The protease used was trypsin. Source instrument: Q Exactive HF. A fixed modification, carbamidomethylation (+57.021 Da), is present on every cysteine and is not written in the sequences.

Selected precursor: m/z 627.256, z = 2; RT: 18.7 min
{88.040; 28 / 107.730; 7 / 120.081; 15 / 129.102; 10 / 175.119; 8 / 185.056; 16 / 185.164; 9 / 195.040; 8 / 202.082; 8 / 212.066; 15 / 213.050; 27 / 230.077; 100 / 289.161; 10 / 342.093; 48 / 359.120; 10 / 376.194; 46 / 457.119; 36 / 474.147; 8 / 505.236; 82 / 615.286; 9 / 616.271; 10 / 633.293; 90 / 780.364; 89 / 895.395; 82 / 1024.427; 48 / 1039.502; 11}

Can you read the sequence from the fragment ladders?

Precursor m/z 627.256, charge 2+, neutral mass 1252.497 Da.

From the C-terminus, the y series, with water plus one proton (19.018) as its origin:
y1 175.119: +156.101 = R
y2 289.161: +114.042 = N
y3 376.194: +87.033 = S
y4 505.236: +129.042 = E
y5 633.293: +128.057 = Q
y6 780.364: +147.071 = F
y7 895.395: +115.031 = D
y8 1024.427: +129.032 = E
Subtract the last y ion from the whole peptide (MH+): 229.08 = a gap that fits D + N (order open)

The b ladder begins at 1.007 (a proton) and is read from the N-terminus:
b2 230.077: +229.070 = a gap that fits D + N (order open)
b3 359.120: +129.043 = E
b4 474.147: +115.027 = D

These singly charged ions give only part of the sequence: <229.070>EDFQESNR.

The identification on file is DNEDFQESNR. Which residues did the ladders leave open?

DN accounts for the 229.070 gap (calc. 229.070).
Peptide mass: 1252.496 Da (calculated).

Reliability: almost certain, 99%
Explained peaks: 88.040 = a1; 120.081 = immonium F; 175.119 = y1; 202.082 = a2; 212.066 = b2-H2O; 213.050 = b2-NH3; 230.077 = b2; 289.161 = y2; 342.093 = b3-NH3; 359.120 = b3; 376.194 = y3; 457.119 = b4-NH3; 474.147 = b4; 505.236 = y4; 615.286 = y5-H2O; 616.271 = y5-NH3; 633.293 = y5; 780.364 = y6; 895.395 = y7; 1024.427 = y8